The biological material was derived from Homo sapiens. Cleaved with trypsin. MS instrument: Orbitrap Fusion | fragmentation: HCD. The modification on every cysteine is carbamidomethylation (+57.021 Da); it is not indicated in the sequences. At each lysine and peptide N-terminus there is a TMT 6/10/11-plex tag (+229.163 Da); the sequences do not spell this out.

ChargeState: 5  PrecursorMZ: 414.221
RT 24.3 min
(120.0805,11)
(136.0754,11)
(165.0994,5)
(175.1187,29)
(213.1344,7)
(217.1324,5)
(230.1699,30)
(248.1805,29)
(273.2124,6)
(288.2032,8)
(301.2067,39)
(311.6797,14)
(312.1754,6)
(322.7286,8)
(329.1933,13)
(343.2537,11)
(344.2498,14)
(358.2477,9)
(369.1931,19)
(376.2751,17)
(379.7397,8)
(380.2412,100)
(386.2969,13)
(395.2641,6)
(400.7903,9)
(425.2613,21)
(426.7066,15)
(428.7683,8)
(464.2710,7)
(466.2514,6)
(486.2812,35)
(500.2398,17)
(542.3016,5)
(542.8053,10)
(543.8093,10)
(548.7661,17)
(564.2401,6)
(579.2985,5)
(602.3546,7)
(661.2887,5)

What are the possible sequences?
1) KGDPDPFDDRHPGR: 99%

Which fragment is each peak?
[(175.12, "y1"), (329.19, "y3"), (165.10, "y3++"), (466.25, "y4"), (311.68, "y5++"), (369.19, "y6++"), (426.71, "y7++"), (500.24, "y8++"), (548.77, "y9++"), (322.73, "b2++"), (380.24, "b3++"), (428.77, "b4++"), (486.28, "b5++"), (120.08, "imm(F)"), (230.17, "intact tag")]

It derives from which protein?
DDB1- and CUL4-associated factor 1 (DCAF1, Q9Y4B6), residues 51 to 64.